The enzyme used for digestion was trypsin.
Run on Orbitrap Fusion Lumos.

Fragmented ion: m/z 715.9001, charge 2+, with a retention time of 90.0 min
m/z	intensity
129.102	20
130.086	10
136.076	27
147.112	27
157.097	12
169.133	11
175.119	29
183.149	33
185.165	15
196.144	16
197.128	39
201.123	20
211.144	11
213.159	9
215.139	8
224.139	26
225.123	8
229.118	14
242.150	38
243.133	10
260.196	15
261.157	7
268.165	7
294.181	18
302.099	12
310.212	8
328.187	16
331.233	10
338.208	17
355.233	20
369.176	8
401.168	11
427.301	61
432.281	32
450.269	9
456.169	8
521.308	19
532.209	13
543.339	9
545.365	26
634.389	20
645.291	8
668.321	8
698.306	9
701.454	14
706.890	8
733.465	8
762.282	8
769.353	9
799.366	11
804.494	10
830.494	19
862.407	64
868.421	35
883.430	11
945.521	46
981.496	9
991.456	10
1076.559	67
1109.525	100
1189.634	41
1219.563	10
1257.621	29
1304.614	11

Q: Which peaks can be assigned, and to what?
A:
147.112 y1
260.196 y2
331.233 y3
432.281 y4
545.365 y5
701.454 y7
830.494 y8
945.521 y9
1076.559 y10
242.150 b2
355.233 b3
129.102 y1-H2O
130.086 y1-NH3
224.139 b2-H2O
225.123 b2-NH3
338.208 b3-NH3
769.353 b7-H2O
868.421 b8-H2O
981.496 b9-H2O
706.890 parent-H2O^2
302.099 DEG internal
401.168 DEGV internal

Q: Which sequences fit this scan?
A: QLIMDEGVITALK
Confidence in the match: firm, 99%
Likely interfering peptide: TM[Oxidation]M[Oxidation]YQHADMAGAAVIAGVFK [z=3] - y2 294.181, y4 450.269, y5 521.308, y6 634.389, y8 804.494